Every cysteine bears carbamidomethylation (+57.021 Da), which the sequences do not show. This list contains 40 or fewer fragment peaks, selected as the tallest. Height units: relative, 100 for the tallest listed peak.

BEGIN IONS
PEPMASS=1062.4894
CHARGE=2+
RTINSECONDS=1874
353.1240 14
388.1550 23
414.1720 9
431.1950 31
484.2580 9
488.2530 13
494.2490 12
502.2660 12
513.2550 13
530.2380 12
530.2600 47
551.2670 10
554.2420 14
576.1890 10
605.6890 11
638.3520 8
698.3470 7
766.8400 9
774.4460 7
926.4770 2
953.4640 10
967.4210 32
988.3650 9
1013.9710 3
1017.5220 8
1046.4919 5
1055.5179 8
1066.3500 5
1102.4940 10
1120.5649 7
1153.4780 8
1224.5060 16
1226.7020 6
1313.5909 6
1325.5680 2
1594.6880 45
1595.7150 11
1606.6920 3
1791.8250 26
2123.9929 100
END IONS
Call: AFDPVPATTAADSN(deam)GDVSTMR
Probability correct: 75%
Measured neutral mass: 2122.964 Da
Identified fragments:
- 530.26: b5
- 1594.69: y16
- 967.42: y9
- 431.20: b4
- 1224.51: y12
- 502.27: a5
- 494.25: y4
- 953.46: b10-H2O
- 1153.48: y11
- 698.35: b7
- 1325.57: y13

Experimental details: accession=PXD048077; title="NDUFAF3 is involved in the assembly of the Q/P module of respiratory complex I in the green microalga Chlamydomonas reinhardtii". The sample under study is from Chlamydomonas reinhardtii. The sample: material: purified mitochondria; extract: immunoprecipitation eluate. Proteolysis was carried out with trypsin. The spectra were recorded on Q Exactive.